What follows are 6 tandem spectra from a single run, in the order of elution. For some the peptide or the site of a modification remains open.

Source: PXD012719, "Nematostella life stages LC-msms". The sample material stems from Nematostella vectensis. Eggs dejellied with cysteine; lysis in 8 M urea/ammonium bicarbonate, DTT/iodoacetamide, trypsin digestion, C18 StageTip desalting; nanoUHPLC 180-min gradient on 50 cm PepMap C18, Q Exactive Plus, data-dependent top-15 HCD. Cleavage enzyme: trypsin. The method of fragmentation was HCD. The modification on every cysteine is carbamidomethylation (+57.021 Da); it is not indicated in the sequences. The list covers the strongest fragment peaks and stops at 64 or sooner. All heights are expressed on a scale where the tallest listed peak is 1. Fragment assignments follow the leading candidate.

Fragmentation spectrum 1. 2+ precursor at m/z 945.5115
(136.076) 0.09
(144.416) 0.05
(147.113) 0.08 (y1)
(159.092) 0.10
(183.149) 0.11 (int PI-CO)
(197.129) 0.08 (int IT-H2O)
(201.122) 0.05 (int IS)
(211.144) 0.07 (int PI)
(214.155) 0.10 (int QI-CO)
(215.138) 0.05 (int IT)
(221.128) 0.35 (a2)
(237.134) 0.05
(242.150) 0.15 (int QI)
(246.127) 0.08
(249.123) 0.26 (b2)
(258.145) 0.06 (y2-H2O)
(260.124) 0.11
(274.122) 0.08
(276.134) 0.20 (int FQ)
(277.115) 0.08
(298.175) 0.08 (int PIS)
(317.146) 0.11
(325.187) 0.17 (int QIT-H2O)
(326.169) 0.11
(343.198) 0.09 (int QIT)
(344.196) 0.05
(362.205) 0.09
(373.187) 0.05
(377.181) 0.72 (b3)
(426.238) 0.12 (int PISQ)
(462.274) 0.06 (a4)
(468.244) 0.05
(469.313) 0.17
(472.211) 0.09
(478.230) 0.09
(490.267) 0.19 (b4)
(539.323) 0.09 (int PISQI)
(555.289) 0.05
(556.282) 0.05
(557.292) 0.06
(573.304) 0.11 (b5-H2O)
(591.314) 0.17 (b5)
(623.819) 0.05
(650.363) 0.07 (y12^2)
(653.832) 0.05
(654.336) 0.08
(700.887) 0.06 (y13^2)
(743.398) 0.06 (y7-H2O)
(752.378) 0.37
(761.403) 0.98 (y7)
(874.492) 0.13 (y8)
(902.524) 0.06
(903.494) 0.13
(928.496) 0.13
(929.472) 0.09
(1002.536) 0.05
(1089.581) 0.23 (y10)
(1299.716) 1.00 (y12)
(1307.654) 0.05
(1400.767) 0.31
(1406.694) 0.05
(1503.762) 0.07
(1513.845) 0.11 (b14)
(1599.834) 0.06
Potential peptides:
* TFQITPISQIPSSLTEK | confident
Error: -3.3 ppm
Share of listed intensity explained: 65%
Protein match: Uncharacterized protein (NEMVEDRAFT_v1g211304, A7SF37)
Precursor neutral mass: 1889.008 Da
Peptide ends: one end was not made by the enzyme

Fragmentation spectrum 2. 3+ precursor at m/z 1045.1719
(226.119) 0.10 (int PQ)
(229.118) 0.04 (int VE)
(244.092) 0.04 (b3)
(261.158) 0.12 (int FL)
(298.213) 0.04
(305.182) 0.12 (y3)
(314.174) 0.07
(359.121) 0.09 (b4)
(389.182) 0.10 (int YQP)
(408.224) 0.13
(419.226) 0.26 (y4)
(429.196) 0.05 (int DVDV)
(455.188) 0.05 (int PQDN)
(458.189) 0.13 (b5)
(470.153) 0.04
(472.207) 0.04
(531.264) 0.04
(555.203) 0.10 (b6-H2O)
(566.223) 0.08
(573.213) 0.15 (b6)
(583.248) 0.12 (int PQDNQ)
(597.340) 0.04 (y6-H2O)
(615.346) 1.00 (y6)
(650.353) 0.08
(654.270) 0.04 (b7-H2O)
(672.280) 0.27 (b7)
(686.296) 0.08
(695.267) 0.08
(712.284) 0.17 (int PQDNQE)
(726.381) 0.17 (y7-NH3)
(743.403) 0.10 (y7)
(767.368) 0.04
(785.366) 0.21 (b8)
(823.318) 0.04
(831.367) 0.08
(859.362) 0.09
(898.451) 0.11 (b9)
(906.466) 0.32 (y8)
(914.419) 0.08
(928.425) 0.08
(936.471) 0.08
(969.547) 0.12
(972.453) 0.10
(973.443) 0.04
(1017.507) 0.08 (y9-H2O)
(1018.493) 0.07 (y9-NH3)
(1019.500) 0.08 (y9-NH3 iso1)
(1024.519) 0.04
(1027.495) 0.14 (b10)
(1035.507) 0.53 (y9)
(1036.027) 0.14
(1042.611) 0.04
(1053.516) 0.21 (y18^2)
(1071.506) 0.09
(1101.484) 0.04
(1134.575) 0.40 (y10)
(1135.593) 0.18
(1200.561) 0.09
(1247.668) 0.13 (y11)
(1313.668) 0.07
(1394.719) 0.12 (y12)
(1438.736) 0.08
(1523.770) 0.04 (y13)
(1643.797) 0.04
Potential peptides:
* GGEDVDVIIEPQDNQEFLVEYQPVNTGK isolated at M+1 | confident
Share of listed intensity explained: 72%
Protein match: Calponin-homology (CH) domain-containing protein (NEMVEDRAFT_v1g239614, A7RNL3)
Precursor neutral mass: 3132.494 Da (M+1 peak)

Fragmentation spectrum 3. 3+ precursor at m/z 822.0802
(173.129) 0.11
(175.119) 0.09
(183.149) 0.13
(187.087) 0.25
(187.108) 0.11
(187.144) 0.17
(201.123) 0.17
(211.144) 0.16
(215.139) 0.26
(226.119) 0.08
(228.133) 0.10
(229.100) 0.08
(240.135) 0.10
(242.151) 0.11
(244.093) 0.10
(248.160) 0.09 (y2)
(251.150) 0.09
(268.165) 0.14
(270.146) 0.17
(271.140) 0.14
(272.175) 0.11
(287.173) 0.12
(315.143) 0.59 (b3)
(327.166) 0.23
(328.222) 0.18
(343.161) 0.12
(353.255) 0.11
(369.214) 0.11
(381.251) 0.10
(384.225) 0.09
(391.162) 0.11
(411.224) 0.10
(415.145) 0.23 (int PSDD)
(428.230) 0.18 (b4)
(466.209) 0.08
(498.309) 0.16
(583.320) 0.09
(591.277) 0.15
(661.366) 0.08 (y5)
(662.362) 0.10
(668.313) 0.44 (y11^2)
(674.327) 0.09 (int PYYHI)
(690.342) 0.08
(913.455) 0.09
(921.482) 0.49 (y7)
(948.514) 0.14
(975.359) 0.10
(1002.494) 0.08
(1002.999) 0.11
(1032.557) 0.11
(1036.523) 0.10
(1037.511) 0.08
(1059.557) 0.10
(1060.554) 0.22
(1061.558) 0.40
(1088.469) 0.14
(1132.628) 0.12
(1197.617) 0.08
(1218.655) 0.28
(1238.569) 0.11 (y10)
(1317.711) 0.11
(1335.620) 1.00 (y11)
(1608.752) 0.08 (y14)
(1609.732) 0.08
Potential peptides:
* GAWLQSVLSSVPSDDPYYHITK isolated at M+1 | probable
Share of listed intensity explained: 33%
Precursor neutral mass: 2463.219 Da (M+1 peak)

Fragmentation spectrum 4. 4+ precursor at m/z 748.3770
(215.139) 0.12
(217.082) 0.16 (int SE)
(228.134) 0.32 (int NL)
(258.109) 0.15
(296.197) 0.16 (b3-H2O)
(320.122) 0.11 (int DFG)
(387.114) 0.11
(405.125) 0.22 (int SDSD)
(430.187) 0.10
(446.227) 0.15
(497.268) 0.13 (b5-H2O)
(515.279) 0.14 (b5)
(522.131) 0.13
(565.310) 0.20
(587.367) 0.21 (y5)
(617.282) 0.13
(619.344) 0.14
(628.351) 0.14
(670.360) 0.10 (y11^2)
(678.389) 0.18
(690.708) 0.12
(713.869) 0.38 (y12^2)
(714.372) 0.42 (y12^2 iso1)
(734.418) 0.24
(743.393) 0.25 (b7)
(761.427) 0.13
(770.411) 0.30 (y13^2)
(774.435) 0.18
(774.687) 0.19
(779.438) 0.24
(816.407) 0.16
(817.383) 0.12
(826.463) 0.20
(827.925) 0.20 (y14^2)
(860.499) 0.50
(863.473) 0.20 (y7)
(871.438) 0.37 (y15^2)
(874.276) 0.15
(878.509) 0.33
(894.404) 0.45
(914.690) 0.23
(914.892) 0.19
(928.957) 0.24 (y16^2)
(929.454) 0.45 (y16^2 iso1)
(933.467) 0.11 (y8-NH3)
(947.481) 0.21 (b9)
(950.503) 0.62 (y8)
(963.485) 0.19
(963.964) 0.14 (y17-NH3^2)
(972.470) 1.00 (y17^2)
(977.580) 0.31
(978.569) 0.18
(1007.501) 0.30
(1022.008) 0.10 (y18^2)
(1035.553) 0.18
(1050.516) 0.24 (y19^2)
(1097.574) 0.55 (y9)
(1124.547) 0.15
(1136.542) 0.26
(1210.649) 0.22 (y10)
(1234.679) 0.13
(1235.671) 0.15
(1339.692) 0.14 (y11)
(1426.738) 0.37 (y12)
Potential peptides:
* LSISNLDFGVSDSDISELFSEFGQVKR isolated at M+1 | confident
Share of listed intensity explained: 54%
Protein match: RRM domain-containing protein (NEMVEDRAFT_v1g126384, A7SPU8)
Precursor neutral mass: 2989.479 Da (M+1 peak)

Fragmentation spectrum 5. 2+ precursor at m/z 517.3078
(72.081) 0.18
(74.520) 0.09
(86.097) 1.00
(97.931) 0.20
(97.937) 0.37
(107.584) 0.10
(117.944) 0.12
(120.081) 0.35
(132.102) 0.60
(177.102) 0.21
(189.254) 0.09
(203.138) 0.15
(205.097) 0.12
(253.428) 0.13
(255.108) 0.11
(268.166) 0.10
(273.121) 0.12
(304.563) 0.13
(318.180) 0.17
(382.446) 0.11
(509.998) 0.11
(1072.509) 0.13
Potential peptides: unidentified
Precursor neutral mass: 1032.601 Da

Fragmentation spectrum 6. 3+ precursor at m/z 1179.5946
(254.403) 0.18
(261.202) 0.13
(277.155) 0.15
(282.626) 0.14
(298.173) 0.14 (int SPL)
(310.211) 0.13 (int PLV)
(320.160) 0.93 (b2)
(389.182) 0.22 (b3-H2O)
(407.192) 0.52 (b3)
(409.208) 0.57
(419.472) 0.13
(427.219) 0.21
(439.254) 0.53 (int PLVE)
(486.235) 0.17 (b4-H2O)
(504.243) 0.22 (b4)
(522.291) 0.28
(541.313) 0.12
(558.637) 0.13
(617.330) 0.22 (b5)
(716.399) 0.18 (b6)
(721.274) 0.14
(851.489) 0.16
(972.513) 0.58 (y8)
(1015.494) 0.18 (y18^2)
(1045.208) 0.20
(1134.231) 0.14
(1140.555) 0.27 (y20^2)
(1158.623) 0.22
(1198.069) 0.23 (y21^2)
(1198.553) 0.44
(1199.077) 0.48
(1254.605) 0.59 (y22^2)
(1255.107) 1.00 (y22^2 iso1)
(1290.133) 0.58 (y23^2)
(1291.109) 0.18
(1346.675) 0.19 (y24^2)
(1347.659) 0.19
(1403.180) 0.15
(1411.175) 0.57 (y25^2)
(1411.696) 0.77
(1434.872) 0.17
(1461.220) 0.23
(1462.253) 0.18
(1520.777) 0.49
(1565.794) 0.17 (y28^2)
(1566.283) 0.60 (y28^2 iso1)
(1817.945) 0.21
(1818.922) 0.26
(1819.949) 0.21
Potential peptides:
* (carb)-LYSPLVELALDYSADLEEDSIGKPTHEFTLK | unlikely
Precursor neutral mass: 3535.762 Da